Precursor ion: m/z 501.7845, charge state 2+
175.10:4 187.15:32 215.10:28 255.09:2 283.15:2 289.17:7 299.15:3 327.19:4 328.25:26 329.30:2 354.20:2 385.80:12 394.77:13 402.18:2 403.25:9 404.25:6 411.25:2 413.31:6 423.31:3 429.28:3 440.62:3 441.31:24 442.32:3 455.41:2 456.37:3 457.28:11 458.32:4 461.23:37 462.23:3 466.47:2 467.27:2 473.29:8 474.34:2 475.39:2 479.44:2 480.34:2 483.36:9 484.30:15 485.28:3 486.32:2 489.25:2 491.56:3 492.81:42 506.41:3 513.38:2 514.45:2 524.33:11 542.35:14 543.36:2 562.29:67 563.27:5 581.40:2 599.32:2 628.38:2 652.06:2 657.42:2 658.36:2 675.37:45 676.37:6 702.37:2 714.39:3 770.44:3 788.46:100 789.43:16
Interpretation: TILLTGDNR
Confidence: secure
Modified residues: none | Chemical formula: C42H75N13O15 | Calculated mass: 1001.5506 Da | Mass error: +3.9 ppm | Bonds covered: 7 of 8 | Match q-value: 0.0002 | Taxon: Mycobacterium tuberculosis | Precursor neutral mass: 1001.554 Da
Interpreted peaks:
175.10 4 y1
187.15 32 a2
215.10 28 b2
255.09 2 ?
283.15 2 ?
289.17 7 y2
299.15 3 ?
327.19 4 ?
328.25 26 b3
329.30 2 ?
354.20 2 ?
385.80 12 y7-H2O 2+
394.77 13 y7 2+
402.18 2 ?
403.25 9 ?
404.25 6 y3
411.25 2 ?
413.31 6 a4
423.31 3 b4-H2O
429.28 3 ?
440.62 3 ?
441.31 24 b4
442.32 3 b4 isotope
455.41 2 ?
456.37 3 ?
457.28 11 ?
458.32 4 ?
461.23 37 y4
462.23 3 y4 isotope
466.47 2 ?
467.27 2 ?
473.29 8 ?
474.34 2 ?
475.39 2 ?
479.44 2 ?
480.34 2 ?
483.36 9 ?
484.30 15 ?
485.28 3 ?
486.32 2 ?
489.25 2 ?
491.56 3 ?
492.81 42 precursor-H2O 2+
506.41 3 ?
513.38 2 ?
514.45 2 ?
524.33 11 b5-H2O
542.35 14 b5
543.36 2 b5 isotope
562.29 67 y5
563.27 5 y5 isotope
581.40 2 b6-H2O
599.32 2 b6
628.38 2 ?
652.06 2 ?
657.42 2 ?
658.36 2 ?
675.37 45 y6
676.37 6 y6 isotope
702.37 2 ?
714.39 3 b7
770.44 3 y7-H2O
788.46 100 y7
789.43 16 y7 isotope

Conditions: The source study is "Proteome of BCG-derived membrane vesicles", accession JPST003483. organism=Mycobacterium tuberculosis variant bovis BCG. The sample: strain: BCG; material: membrane vesicles; extract: SDS-PAGE in-gel tryptic digest. The proteins had been digested by trypsin. The instrument in this experiment was LTQ Orbitrap Velos Pro. The fragment scans are low resolution (about ±0.5 m/z).